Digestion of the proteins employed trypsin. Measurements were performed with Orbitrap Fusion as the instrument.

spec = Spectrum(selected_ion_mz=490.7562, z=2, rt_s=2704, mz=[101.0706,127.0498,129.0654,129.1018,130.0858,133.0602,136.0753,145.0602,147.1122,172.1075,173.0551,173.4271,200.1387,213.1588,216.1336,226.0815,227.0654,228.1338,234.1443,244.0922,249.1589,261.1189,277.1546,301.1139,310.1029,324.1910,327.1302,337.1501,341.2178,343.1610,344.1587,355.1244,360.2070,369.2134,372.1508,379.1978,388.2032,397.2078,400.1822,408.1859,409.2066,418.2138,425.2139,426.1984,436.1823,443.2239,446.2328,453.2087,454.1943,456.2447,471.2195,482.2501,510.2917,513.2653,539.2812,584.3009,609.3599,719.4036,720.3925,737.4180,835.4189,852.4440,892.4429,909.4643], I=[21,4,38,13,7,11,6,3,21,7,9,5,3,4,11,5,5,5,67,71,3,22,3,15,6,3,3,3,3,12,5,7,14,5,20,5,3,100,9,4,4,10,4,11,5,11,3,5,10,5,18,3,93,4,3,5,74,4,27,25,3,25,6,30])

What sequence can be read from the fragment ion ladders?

Precursor record: m/z 490.7562 | charge 2+ | neutral mass 979.498 Da.

y series (read from the C-terminus; start 19.018, water plus a proton):
y1 147.1122: +128.0944 = K
y2 234.1443: +87.0321 = S
y3 397.2078: +163.0635 = Y
y4 510.2917: +113.0839 = L/I
y5 609.3599: +99.0682 = V
y6 737.4180: +128.0581 = Q
y7 852.4440: +115.0260 = D
y8 909.4643: +57.0203 = G
From the last y ion up to MH+: 71.04 = A

Here is the b series, read from the N-terminus and starting from a proton (1.007):
b ion 129.0654: +128.0581 = a gap (could be Q, or A + G, in either order)
b ion 244.0922: +115.0268 = D
b ion 372.1508: +128.0586 = Q
b ion 471.2195: +99.0687 = V
b ion 584.3009: +113.0814 = L/I
What remains between the final b ion and the whole peptide (MH+, less water)? 378.19 = an unassigned stretch

The peptide AGDQVIYSK is the match, with a theoretical mass of 979.497 Da. These steps cannot tell L from I.

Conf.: 99%
Fragment annotation: 101.0706 -> a2, 129.0654 -> b2, 129.1018 -> y1-H2O, 130.0858 -> y1-NH3, 136.0753 -> imm Y, 145.0602 -> GD-CO internal, 147.1122 -> y1, 173.0551 -> GD internal, 200.1387 -> QV-CO internal, 213.1588 -> VI internal, 216.1336 -> y2-H2O, 226.0815 -> b3-H2O, 228.1338 -> QV internal, 234.1443 -> y2, 244.0922 -> b3, 249.1589 -> IY-CO internal, 277.1546 -> IY internal, 301.1139 -> GDQ internal, 341.2178 -> QVI internal, 343.1610 -> DQV internal, 344.1587 -> a4, 355.1244 -> b4-NH3, 360.2070 -> y6-H2O²⁺, 369.2134 -> y6²⁺, 372.1508 -> b4, 379.1978 -> y3-H2O, 397.2078 -> y3, 400.1822 -> GDQV internal, 418.2138 -> y7-NH3²⁺, 443.2239 -> a5, 446.2328 -> y8-H2O²⁺, 453.2087 -> b5-H2O, 454.1943 -> b5-NH3, 456.2447 -> DQVI internal, 471.2195 -> b5, 510.2917 -> y4, 584.3009 -> b6, 609.3599 -> y5, 719.4036 -> y6-H2O, 720.3925 -> y6-NH3, 737.4180 -> y6, 835.4189 -> y7-NH3, 852.4440 -> y7, 892.4429 -> y8-NH3, 909.4643 -> y8